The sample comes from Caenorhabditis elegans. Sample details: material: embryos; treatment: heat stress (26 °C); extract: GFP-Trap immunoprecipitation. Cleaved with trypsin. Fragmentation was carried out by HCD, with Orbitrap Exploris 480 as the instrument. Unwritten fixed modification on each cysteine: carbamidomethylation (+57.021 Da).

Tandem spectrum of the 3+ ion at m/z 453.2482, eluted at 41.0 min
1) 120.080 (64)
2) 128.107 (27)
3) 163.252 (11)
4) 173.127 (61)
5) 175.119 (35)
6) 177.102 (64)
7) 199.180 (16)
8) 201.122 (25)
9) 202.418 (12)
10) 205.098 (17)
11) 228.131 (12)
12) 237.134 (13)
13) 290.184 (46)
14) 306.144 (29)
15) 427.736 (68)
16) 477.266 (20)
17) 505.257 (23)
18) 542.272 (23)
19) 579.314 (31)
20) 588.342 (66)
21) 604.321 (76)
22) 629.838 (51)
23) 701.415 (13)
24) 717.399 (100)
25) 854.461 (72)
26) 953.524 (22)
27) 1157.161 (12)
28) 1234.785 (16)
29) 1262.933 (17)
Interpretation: VTGFVHIVQAMR
Posterior probability: 0.90
Monoisotopic mass: 1356.7336 Da
Mass error: -8.0 ppm
Explained intensity: 75%
Backbone bonds with an ion: 8 of 11
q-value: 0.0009
Protein's organism: Caenorhabditis elegans
Measured neutral mass: 1356.723 Da
Ion assignments:
| m/z | ion |
|---|---|
| 120.080 | immonium F |
| 173.127 | a2 |
| 175.119 | y1 |
| 177.102 | internal-GF-CO |
| 201.122 | b2 |
| 205.098 | internal-GF |
| 228.131 | internal-VQ |
| 237.134 | internal-VH |
| 306.144 | internal-TGF |
| 427.736 | y7++ |
| 477.266 | y8++ |
| 505.257 | y4 |
| 579.314 | y10++ |
| 604.321 | y5 |
| 629.838 | y11++ |
| 717.399 | y6 |
| 854.461 | y7 |
| 953.524 | y8 |